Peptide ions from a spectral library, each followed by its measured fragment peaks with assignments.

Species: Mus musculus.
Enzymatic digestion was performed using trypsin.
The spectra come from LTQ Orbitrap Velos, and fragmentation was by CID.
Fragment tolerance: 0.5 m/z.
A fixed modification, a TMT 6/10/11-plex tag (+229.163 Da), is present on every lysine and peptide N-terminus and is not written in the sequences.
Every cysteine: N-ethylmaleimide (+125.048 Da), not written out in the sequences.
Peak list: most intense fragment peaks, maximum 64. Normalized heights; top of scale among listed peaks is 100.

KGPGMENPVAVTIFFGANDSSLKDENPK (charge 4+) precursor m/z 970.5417
473.31 10 y2
587.04 23 y3 or b1
587.66 8
635.42 11 b8²⁺
636.21 5
671.07 11
684.80 20 b9²⁺
685.47 13
716.36 8 y4
720.51 50 b10²⁺
721.55 6
738.61 26
770.14 50
771.12 9
796.03 5
798.61 5
811.72 51
812.55 8
820.58 28 b12²⁺
821.50 7
853.11 9
862.86 5
868.14 46
868.96 5
877.09 14 b13²⁺
888.45 8 y12²⁺
889.06 9
917.08 56 y13²⁺
918.10 11
931.59 6
932.67 6
950.69 28 b14²⁺
951.57 7
954.84 6
956.75 4
981.95 5
990.67 33 y14²⁺
1010.20 5
1024.28 12 b15²⁺
1025.18 5
1052.78 10 b16²⁺
1055.60 13
1058.63 5
1064.21 100 y15²⁺
1065.09 18
1098.47 6
1120.77 22 y16²⁺
1121.52 11
1125.05 5
1136.45 12
1162.80 5
1171.29 52 y17²⁺
1172.02 13
1172.62 13
1173.62 5
1203.21 8
1220.89 21 y18²⁺
1221.91 8
1241.78 11
1242.59 5
1255.94 15 y19²⁺
1256.73 23
1354.46 15 y21²⁺
1411.46 9 y22²⁺ or a10
Estimated confidence: 0.99